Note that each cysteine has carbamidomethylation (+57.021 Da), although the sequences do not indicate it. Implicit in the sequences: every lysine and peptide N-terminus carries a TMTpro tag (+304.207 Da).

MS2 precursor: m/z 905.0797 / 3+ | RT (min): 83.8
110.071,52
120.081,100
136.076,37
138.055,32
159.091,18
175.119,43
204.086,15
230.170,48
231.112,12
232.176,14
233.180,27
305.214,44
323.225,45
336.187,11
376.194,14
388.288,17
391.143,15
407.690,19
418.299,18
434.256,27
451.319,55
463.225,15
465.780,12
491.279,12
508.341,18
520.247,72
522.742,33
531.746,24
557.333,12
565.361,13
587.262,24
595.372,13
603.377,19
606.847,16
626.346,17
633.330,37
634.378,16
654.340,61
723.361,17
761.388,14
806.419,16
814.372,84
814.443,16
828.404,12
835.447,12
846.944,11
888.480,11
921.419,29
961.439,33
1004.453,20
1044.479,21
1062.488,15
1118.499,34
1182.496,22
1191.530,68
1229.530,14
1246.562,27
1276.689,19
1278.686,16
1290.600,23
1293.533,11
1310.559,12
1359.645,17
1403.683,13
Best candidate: EGYCFTEVLQNM[Oxidation]CQIGSSNR
ID confidence: 99%
Theoretical neutral mass: 2712.2267 Da
Explained intensity: 56%
Cleavages seen: 17 of 19
Species: Homo sapiens
Ion assignments: immonium F at 120.081 | immonium Y at 136.076 | y1 at 175.119 | cleaved tag at 305.214 | y3 at 376.194 | b1 at 434.256 | y4 at 463.225 | b2 at 491.279 | y5 at 520.247 | a3 at 626.346 | y6 at 633.330 | b3 at 654.340 | y7 at 761.388 | b4 at 814.372 | y8 at 921.419 | b5 at 961.439 | y9-64 at 1004.453 | b6-18 at 1044.479 | b6 at 1062.488 | y10-64 at 1118.499 | y10 at 1182.496 | b7 at 1191.530 | y11-64 at 1246.562 | b8 at 1290.600 | y11-17 at 1293.533 | y11 at 1310.559 | y12-64 at 1359.645 | b9 at 1403.683

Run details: The sample derives from Homo sapiens. Proteolysis: trypsin. MS2 spectra: HCD, acquired on Orbitrap Exploris 480.